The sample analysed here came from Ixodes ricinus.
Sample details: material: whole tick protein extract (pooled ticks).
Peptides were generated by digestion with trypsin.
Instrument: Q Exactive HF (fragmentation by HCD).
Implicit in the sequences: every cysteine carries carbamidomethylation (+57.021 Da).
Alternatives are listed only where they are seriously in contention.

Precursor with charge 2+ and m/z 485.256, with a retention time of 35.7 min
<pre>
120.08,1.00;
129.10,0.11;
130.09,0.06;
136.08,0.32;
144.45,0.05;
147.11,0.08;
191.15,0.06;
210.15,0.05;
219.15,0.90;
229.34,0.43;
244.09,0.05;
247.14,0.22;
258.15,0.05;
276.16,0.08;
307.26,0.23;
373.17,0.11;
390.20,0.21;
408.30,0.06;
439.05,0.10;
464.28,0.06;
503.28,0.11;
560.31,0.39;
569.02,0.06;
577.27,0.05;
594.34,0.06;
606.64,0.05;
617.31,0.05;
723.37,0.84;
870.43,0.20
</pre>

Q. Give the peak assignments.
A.
y1 147.11
y2 276.16
y3 390.20
y5 560.31
y6 723.37
y7 870.43
b2 247.14
y1-H2O 129.10
y1-NH3 130.09
y2-H2O 258.15
y3-NH3 373.17
a2 219.15
internal NE 244.09
F immonium 120.08
Y immonium 136.08

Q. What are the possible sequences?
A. {"VFYGLNEK": 0.99}

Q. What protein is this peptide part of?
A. Cytosol aminopeptidase (V5H8X5), residues 85 to 92; the same sequence is also encoded elsewhere (other genes: 4).

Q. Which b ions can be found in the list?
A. b2.